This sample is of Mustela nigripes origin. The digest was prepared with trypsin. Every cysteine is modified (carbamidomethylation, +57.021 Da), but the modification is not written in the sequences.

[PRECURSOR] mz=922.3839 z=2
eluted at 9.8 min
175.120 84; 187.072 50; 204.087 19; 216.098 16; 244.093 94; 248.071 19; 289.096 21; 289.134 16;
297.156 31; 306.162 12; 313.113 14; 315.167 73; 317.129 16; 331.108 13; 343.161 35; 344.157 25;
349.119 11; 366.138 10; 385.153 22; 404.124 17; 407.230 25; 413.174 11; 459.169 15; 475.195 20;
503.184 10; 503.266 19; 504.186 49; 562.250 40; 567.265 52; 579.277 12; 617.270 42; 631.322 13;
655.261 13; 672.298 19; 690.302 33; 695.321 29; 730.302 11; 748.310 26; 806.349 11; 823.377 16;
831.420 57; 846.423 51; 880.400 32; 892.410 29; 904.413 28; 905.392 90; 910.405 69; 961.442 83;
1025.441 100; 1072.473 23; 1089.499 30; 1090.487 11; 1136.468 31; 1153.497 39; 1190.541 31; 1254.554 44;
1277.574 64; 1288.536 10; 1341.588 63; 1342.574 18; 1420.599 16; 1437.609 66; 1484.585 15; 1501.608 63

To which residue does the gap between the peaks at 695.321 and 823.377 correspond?
The step is 128.056; glutamine (Q) has residue mass 128.059 and matches it.

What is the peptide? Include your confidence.
  GEGVCSTQN[+0.9840]SQQCM[+15.9949]LK [very strong]

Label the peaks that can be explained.
187.07  b2
216.10  a3
244.09  b3
315.17  a4
317.13  int GVC
331.11  int CST-H2O
343.16  b4
344.16  int SQQ
349.12  int CST
407.23  y3
475.20  a5
503.18  b5
503.27  y4-CH4SO
504.19  int SQQC
567.27  y4
631.32  y5-CH4SO
695.32  y5
806.35  y6-NH3
823.38  y6
892.41  y7-H2O
910.41  y7
961.44  y8-CH4SO
1025.44  y8
1089.50  y9-CH4SO
1136.47  y9-NH3
1153.50  y9
1190.54  y10-CH4SO
1254.55  y10
1277.57  y11-CH4SO
1341.59  y11
1437.61  y12-CH4SO
1484.59  y12-NH3
1501.61  y12

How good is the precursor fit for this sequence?
The calculated m/z comes out at 922.3846, for an error of -0.8 ppm.

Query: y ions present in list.
y3, y4, y5, y6, y7, y8, y9, y10, y11 and y12.

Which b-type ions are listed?
b2, b3, b4 and b5.